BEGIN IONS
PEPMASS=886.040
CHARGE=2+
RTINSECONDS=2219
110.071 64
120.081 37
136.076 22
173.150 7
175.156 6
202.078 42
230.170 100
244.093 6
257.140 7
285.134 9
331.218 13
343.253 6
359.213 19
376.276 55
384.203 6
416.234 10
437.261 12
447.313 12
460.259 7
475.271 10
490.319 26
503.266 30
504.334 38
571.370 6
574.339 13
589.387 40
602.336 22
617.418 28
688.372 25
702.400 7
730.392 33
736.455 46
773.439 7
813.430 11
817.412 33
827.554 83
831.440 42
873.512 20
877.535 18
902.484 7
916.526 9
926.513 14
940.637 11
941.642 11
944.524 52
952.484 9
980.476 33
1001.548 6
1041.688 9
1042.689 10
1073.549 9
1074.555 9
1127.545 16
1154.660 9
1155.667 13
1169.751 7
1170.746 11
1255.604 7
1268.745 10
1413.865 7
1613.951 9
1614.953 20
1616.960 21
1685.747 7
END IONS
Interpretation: [+229.1629]-EGSVQTLPILGAK[+229.1629], uncertain or [+229.1629]-EGSVQTLPIIGAK[+229.1629], uncertain
I/L variants: identical fragment masses.
Precursor neutral mass: 1770.065 Da
Peaks accounted for, taking the likeliest candidate:
intact tag 230.170
y6 827.554
y1 376.276
b7 944.524
b6 831.440
y3 504.334
b5 730.392
b3 503.266
y4 617.418
b4 602.336
b1 359.213
precursor-NH3++ 877.535
b7-H2O 926.513
a4 574.339
a1 331.218
y2 447.313
b6-H2O 813.430
y7 isotope 941.642
y7 940.637
y8 isotope 1042.689
b2 416.234
a3 475.271
a7 916.526
y8 1041.688
b9 1154.660
a5 702.400
y9 1169.751

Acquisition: In terms of species, the sample is from Chryseobacterium sp. P567. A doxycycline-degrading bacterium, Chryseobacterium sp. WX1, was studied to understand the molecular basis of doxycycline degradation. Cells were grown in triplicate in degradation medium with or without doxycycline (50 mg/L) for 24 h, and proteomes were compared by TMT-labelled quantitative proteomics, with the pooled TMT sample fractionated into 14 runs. Recorded for this sample: strain: WX1; material: cells; time: 24 h; medium: doxycycline degradation medium. Peptides were generated by digestion with trypsin. Mass spectrometer Orbitrap Exploris 480, fragmentation HCD.